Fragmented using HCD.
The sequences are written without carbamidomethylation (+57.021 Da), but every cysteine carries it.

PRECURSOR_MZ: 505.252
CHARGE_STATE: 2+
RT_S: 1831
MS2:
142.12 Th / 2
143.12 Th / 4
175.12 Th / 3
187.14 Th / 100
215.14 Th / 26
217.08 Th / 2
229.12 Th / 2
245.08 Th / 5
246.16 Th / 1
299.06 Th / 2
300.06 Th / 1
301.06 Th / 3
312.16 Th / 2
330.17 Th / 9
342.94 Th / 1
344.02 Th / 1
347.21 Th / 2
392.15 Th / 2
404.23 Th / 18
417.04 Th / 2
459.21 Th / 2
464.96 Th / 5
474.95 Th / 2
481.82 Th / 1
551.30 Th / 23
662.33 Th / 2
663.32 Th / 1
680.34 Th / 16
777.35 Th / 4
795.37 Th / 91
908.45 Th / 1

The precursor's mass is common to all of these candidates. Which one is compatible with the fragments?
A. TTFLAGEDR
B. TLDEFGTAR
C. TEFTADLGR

(B)

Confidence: confident, 99%
Labelled peaks: 175.12 (y1); 187.14 (a2); 215.14 (b2); 217.08 (int. DE-CO); 229.12 (int. LD); 245.08 (int. DE); 246.16 (y2); 312.16 (b3-H2O); 330.17 (b3); 347.21 (y3); 392.15 (int. DEF); 404.23 (y4); 459.21 (b4); 551.30 (y5); 662.33 (y6-H2O); 680.34 (y6); 777.35 (y7-H2O); 795.37 (y7); 908.45 (y8)